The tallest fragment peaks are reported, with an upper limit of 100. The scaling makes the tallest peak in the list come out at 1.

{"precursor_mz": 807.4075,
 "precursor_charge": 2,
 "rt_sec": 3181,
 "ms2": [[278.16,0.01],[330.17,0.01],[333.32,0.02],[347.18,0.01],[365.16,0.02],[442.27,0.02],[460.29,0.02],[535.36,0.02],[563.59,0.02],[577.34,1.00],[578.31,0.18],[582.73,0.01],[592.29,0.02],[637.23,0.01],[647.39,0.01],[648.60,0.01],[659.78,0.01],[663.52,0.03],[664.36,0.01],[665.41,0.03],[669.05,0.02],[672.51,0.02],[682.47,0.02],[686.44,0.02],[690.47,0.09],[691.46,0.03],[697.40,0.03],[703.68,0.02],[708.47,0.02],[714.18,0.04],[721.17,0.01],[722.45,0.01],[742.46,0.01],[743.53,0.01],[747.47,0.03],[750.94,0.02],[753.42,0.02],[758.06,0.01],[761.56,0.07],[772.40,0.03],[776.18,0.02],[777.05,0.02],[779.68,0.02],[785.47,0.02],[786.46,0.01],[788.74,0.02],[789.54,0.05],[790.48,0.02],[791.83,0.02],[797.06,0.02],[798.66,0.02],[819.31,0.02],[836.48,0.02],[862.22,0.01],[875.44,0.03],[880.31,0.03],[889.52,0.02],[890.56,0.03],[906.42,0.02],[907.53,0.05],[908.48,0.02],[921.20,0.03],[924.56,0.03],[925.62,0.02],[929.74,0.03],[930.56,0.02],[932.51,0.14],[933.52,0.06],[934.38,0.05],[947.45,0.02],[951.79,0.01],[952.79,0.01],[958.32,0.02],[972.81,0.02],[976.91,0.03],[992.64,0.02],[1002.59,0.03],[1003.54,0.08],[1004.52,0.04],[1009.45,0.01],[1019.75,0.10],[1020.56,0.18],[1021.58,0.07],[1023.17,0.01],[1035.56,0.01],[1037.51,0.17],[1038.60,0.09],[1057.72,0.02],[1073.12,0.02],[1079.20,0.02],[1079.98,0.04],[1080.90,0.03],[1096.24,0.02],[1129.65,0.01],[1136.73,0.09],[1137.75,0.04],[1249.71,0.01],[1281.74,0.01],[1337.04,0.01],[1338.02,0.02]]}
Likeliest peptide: YNSLGFGNAIPFSAR, probability 0.99
PTMs: none
Calculated mass: 1612.7998 Da
Precursor mass error: +0.4 ppm
Share of listed intensity explained: 62%
Taxon: Trypanosoma brucei
Interpreted peaks: 577.34 [y5] | 1020.56 [b10-NH3] | 578.31 [y5+i] | 1037.51 [b10] | 932.51 [y9] | 1019.75 [b10-H2O] | 690.47 [y6] | 1136.73 [y11] | 1038.60 [b10+i] | 1021.58 [b10-NH3+i] | 761.56 [y7] | 933.52 [y9+i] | 907.53 [b9-NH3] | 1137.75 [y11+i] | 875.44 [y8] | 691.46 [y6+i] | 665.41 [b6-NH3] | 924.56 [b9] | 672.51 [y6-H2O] | 669.05 [y13²⁺] | 798.66 [precursor-H2O²⁺] | 535.36 [b5] | 906.42 [b9-H2O] | 908.48 [b9-NH3+i]

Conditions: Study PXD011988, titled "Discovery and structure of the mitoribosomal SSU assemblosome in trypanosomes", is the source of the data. Origin (species): Trypanosoma brucei brucei TREU927. The sample: strain: TREU927; material: affinity-purified mitoribosomal small subunit assembly intermediate. The proteins underwent trypsin digestion. MS instrument: LTQ Orbitrap Elite. The fragment scans are low resolution (about ±0.5 m/z).